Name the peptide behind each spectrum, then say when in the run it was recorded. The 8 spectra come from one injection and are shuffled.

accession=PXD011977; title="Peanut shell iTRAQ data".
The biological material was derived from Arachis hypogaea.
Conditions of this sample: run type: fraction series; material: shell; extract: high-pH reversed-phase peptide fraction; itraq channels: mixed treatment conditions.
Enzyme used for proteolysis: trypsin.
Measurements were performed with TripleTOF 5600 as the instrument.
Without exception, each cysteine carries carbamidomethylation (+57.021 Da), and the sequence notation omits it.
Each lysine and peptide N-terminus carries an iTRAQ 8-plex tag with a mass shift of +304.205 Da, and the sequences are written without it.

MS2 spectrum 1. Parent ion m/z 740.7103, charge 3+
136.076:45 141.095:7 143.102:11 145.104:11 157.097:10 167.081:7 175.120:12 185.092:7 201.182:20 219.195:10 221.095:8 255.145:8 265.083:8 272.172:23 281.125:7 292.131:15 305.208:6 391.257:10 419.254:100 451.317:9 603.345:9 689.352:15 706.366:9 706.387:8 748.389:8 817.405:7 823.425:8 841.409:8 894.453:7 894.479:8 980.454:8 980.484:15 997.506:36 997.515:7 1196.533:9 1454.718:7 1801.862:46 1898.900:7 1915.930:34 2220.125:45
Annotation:
419.25 → b1
1801.86 → y15
2220.13 → p
136.08 → imm. Y
997.51 → y7
272.17 → y2
980.48 → y7-NH3
292.13 → internal YQ
689.35 → y5-NH3
175.12 → y1
391.26 → a1
157.10 → internal PS-CO
603.35 → b3
1196.53 → y9-NH3
823.43 → b5
748.39 → b4-H2O
255.15 → y2-NH3
706.39 → y5
1454.72 → y12
894.45 → b6
185.09 → internal PS
167.08 → internal PS-H2O
817.41 → y6-NH3
Peptide call: NPSYGALTDYQFMRPR (0.99)
tR = 24.6 min

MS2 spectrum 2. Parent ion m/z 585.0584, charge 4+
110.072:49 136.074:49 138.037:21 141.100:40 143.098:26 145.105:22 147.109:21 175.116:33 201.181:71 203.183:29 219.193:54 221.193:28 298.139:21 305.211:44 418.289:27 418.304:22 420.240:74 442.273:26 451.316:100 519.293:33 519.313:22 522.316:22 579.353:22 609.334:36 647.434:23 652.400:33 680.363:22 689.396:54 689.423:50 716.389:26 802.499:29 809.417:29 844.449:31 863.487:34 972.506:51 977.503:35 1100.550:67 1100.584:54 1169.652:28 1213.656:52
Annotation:
1100.55 → b6
1213.66 → b7
972.51 → b5
110.07 → imm. H
305.21 → intact tag
609.33 → y5
977.50 → y9
175.12 → y1
844.45 → b4
809.42 → y7
716.39 → b3
442.27 → b1
680.36 → y6
298.14 → internal PAE
Peptide call: HHHQQQLFPAEASSFLR (0.99)
tR = 17.1 min

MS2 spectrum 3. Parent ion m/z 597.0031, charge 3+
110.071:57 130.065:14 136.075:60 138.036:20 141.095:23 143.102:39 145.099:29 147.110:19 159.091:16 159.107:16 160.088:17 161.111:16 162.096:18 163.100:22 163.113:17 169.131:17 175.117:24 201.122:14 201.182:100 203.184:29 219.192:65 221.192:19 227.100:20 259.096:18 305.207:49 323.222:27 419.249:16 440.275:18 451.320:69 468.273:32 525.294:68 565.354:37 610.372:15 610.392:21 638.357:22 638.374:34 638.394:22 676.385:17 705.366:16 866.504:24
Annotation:
451.32 → y1
525.29 → b2
136.08 → imm. Y
565.35 → y2
638.37 → b3
468.27 → b1
866.50 → b5
610.39 → a3
440.28 → a1
676.39 → y3-NH3
Peptide call: YGLLDETQNK (0.99)
tR = 19.0 min

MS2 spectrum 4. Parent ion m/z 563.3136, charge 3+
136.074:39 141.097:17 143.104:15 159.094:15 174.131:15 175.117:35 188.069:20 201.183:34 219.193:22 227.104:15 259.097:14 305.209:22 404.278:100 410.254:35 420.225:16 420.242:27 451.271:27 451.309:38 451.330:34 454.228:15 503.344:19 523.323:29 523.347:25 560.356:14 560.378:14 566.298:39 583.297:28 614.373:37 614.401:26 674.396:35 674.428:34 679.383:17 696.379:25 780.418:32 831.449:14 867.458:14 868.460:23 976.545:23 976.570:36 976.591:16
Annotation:
404.28 → b1
136.07 → imm. Y
566.30 → y4
175.12 → y1
780.42 → y6
451.27 → y3
503.34 → b2
679.38 → y5
560.38 → b3
867.46 → y7
Peptide call: VVGNFSTLDYLR (0.99)
tR = 36.7 min

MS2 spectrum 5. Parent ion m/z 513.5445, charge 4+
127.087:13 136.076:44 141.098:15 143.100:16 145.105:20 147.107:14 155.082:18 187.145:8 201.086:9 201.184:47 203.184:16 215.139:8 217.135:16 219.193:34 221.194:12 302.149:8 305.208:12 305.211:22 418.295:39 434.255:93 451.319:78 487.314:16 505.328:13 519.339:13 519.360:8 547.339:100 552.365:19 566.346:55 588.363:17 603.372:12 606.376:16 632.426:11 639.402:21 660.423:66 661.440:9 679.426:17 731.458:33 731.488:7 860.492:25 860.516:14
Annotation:
451.32 → y1
136.08 → imm. Y
418.30 → b1
305.21 → intact tag
639.40 → y3
552.37 → y2
588.36 → b3-H2O
606.38 → b3
487.31 → b2-H2O
505.33 → b2
302.15 → internal GPF
Peptide call: ISTYTIGPFQSTK (0.99)
tR = 27.3 min

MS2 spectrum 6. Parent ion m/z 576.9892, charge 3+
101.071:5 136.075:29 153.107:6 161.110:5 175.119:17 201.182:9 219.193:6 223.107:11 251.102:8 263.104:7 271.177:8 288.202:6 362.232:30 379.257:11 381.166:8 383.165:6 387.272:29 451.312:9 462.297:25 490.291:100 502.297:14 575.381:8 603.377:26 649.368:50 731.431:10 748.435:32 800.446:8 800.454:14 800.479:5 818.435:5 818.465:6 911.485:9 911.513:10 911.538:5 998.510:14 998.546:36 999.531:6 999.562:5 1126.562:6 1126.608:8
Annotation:
490.29 → b2
649.37 → y5
748.44 → y6
362.23 → b1
387.27 → y3
136.08 → imm. Y
603.38 → b3
462.30 → a2
175.12 → y1
800.45 → b5-H2O
502.30 → y4
223.11 → internal SY-CO
731.43 → b4
911.49 → y7
251.10 → internal SY
271.18 → y2-NH3
575.38 → a3
263.10 → internal FD
288.20 → y2
818.47 → b5
101.07 → imm. Q
Peptide call: GQIQSYVFDVIR (0.99)
tR = 42.4 min

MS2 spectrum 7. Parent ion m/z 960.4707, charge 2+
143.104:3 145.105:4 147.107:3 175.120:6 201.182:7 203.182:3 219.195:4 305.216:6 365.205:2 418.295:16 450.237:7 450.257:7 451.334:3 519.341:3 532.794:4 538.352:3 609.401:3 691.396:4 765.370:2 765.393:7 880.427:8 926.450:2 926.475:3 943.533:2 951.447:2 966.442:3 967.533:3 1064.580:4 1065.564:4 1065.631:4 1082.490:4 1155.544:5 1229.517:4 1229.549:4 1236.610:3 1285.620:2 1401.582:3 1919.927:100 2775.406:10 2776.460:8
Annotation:
1919.93 → p
418.30 → b1
880.43 → y7
450.24 → y3
765.39 → y6
305.22 → intact tag
175.12 → y1
1155.54 → b8
1082.49 → y9
1229.55 → y10
691.40 → b4
519.34 → b2
1401.58 → y12
951.45 → p-H2O++
Peptide call: LTGDFSDDSLDFQR (0.99)
tR = 31.3 min

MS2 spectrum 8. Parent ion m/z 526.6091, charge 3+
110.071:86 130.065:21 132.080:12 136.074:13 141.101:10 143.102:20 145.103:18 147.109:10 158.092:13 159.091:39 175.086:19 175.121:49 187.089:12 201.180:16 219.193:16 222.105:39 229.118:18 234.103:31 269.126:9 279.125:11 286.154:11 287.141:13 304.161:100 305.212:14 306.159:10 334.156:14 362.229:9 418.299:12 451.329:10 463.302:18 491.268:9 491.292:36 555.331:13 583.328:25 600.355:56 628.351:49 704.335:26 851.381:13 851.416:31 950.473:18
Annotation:
304.16 → y2
110.07 → imm. H
600.36 → a2
628.35 → b2
175.12 → y1
159.09 → imm. W
491.29 → b1
704.34 → y5
463.30 → a1
950.47 → y7
334.16 → internal FW
305.21 → intact tag
158.09 → y1-NH3
286.15 → y2-H2O
306.16 → internal FW-CO
Peptide call: WHVFWVDER (0.99)
tR = 31.6 min